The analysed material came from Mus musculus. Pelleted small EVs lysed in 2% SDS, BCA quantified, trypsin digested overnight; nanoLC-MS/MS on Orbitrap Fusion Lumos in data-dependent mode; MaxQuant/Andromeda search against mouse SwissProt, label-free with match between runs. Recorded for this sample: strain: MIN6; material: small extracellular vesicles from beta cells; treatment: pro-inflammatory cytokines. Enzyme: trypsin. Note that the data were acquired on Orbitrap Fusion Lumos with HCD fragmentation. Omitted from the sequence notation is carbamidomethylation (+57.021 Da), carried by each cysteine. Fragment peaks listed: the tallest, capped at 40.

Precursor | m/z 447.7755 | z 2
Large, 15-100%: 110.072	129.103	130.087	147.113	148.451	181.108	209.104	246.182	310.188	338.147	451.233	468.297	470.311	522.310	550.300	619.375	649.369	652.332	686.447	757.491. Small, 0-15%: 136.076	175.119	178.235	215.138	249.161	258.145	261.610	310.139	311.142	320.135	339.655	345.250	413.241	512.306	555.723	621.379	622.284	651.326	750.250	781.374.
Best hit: HAELVVVK (0.99)
Molecular formula: C41H71N11O11 | Cleavages seen: 7 of 7 | Species: Mus musculus
What each peak is:
m/z 110.072: H immonium
m/z 129.103: y1-H2O
m/z 130.087: y1-NH3
m/z 147.113: y1
m/z 181.108: a2
m/z 209.104: b2
m/z 246.182: y2
m/z 320.135: b3-H2O
m/z 338.147: b3
m/z 345.250: y3
m/z 413.241: AELV internal
m/z 451.233: b4
m/z 550.300: b5
m/z 621.379: a6
m/z 649.369: b6
m/z 686.447: y6
m/z 757.491: y7